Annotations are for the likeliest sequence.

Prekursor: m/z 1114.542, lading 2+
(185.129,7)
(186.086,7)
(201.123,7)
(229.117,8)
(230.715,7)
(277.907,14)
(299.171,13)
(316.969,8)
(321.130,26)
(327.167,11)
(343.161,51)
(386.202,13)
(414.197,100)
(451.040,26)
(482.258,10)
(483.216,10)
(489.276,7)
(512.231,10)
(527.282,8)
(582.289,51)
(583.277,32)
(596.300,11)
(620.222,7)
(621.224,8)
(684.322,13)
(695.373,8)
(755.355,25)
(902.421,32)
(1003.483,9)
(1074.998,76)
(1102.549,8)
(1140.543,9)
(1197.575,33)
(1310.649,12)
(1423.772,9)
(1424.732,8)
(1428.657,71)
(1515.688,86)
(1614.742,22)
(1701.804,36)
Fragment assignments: 512.231 is y4, 583.277 is y5, 684.322 is y6, 755.355 is y7, 902.421 is y8, 1102.549 is y10, 1428.657 is y13, 1515.688 is y14, 1614.742 is y15, 1701.804 is y16, 229.117 is b2, 343.161 is b3, 414.197 is b4, 527.282 is b5, 596.300 is b6-H2O, 695.373 is b7-H2O, 201.123 is a2, 386.202 is a4, 185.129 is internal-AL, 186.086 is internal-NA, 299.171 is internal-INA
Candidate: DINALSVSPNDSIFATASYDK, 0.99
Mods: none; Organism: Saccharomyces cerevisiae

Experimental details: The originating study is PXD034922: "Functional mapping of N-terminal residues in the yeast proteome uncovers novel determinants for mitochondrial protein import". Sample origin: Saccharomyces cerevisiae. Conditions of this sample: strain: BY4741; material: cells; genotype: NAT3-protein A tagged; treatment: bait Nat3p (NatB); extract: IgG affinity purification of translating ribosomes (sel-TRAP). Digestion was done with trypsin. Spectra were acquired by HCD fragmentation; the instrument was Q Exactive.